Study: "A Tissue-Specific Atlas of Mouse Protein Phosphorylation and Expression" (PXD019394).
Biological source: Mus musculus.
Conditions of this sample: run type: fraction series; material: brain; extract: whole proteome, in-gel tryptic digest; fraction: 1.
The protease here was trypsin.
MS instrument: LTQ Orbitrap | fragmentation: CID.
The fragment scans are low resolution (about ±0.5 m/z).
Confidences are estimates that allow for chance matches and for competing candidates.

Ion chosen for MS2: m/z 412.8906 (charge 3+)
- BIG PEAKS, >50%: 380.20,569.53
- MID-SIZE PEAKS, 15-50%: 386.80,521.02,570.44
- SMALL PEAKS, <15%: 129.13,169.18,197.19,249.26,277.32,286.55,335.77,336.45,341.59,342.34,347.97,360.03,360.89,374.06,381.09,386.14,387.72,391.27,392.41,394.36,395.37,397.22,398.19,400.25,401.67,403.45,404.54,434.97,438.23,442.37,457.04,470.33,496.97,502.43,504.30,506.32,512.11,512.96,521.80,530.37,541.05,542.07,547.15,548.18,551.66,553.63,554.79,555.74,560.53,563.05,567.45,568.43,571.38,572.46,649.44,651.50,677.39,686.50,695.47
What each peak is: 335.77: y5^2 | 380.20: y9^3 | 400.25: y6^2 | 438.23: b4 | 442.37: y3 | 457.04: y7^2 | 512.11: y8-H2O^2 | 521.02: y8^2 | 567.45: b5 | 568.43: b5 13C | 569.53: y9^2
Best candidate: VPQIEVETH[Carbamidomethyl]K 0.70
Neutral mass: 1235.650 Da